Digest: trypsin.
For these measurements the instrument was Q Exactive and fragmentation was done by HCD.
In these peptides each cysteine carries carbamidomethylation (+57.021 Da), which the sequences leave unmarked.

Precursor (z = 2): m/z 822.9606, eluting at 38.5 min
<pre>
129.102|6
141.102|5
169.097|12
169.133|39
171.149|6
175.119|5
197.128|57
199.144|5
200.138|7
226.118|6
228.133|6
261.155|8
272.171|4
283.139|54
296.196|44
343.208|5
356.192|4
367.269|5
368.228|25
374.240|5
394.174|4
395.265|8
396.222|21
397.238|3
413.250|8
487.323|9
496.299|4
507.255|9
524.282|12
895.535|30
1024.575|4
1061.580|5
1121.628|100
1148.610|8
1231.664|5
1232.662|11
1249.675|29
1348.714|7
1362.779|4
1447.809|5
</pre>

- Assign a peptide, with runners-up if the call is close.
  PANIQPEPGSVLVAPR
Confidence: secure, 99%
Other possibilities: none found

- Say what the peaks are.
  {"y1": 175.119, "y2": 272.171, "y3": 343.208, "y9": 895.535, "y10": 1024.575, "y11": 1121.628, "y13": 1362.779, "b2": 169.097, "b3": 283.139, "b4": 396.222, "b5": 524.282, "y12-NH3": 1232.662, "b5-NH3": 507.255, "a2": 141.102, "a4": 368.228, "internal NI-CO": 200.138, "internal QP": 226.118, "internal NI": 228.133, "internal NIQ": 356.192}

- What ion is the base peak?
  The identity of the m/z 1121.628 peak is y11: the last 11 residues (PEPGSVLVAPR), charge 1+.